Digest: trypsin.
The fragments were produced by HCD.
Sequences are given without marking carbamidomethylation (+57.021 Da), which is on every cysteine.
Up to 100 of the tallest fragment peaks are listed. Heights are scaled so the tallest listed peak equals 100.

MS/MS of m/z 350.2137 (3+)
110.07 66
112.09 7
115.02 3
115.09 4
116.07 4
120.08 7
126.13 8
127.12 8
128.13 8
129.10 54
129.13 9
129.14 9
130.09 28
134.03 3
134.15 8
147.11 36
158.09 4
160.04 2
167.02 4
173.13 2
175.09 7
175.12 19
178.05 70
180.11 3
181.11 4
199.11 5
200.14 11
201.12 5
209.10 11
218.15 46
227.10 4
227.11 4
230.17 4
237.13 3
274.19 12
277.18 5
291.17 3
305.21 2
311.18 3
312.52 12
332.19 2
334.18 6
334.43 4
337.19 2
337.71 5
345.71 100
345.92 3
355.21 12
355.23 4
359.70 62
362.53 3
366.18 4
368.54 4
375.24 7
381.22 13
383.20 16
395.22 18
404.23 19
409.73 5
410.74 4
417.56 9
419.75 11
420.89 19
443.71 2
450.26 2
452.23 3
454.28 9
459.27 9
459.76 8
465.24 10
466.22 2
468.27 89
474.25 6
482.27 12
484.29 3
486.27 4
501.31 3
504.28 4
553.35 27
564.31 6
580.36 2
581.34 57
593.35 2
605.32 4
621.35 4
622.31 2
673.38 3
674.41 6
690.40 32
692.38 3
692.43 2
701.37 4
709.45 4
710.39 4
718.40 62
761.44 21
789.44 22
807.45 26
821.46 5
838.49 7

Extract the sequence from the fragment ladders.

In neutral form, the 3+ precursor at m/z 350.2137 has a mass of 1047.619 Da.

y series, C-terminal end first, starting from the mass of water plus a proton (19.018):
y1 147.11: +128.09 = K
y2 218.15: +71.04 = A
y3 355.21: +137.06 = H
y4 454.28: +99.07 = V
y5 553.35: +99.07 = V
y6 709.45: +156.10 = R
y7 838.49: +129.04 = E
From the final y ion to the whole peptide (MH+): 210.14 = a mass that would fit L/I + P

Result: [gap 210.14]ERVVHAK, incomplete where a mass is shown.

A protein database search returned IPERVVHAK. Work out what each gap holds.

210.14: IP, 210.137 by calculation
Calculated mass 1047.619 Da; observed 1047.619 Da.

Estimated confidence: 99%
Peak labels: [(110.07, "imm H"), (112.09, "imm R-NH3"), (129.10, "y1-H2O"), (130.09, "y1-NH3"), (147.11, "y1"), (200.14, "y2-H2O"), (201.12, "y2-NH3"), (218.15, "y2"), (277.18, "y5^2+"), (312.52, "y8^3+"), (355.21, "y3"), (355.23, "y6^2+"), (383.20, "internal PER"), (410.74, "y7-H2O^2+"), (419.75, "y7^2+"), (454.28, "y4"), (459.27, "y8-H2O^2+"), (459.76, "y8-NH3^2+"), (468.27, "y8^2+"), (482.27, "internal PERV"), (484.29, "internal ERVV"), (553.35, "y5"), (581.34, "internal PERVV"), (709.45, "y6"), (718.40, "internal PERVVH"), (821.46, "y7-NH3"), (838.49, "y7")]